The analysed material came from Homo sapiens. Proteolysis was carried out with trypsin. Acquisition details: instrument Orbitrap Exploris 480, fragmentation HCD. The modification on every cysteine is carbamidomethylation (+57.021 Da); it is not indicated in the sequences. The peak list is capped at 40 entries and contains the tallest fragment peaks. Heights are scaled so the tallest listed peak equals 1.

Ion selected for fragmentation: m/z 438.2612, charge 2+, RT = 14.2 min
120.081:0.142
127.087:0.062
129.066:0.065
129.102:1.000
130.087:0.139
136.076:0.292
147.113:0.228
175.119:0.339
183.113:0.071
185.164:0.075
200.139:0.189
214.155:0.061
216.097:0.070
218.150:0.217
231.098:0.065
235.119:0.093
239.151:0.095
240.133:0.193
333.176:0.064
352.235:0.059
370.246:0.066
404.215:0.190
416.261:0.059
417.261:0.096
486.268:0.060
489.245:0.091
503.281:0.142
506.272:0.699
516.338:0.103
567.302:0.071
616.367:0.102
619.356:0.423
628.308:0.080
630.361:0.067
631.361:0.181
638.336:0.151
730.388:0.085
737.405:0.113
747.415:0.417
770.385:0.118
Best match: KQIPSFR
Match confidence: 90%
Could also be: none in contention
Mods: none | Molecular formula: C40H66N12O10 | Calculated monoisotopic mass: 874.5025 Da | Precursor error: +6.1 ppm | Intensity explained: 38% | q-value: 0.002 | Precursor neutral mass: 874.508 Da
Peaks accounted for:
120.081 → Imm-F
175.119 → y1+
239.151 → b2-H2O+
240.133 → b2-NH3+
352.235 → b3-H2O+
370.246 → b3+
489.245 → y4-NH3+
506.272 → y4+
619.356 → y5+
730.388 → y6-NH3+
747.415 → y6+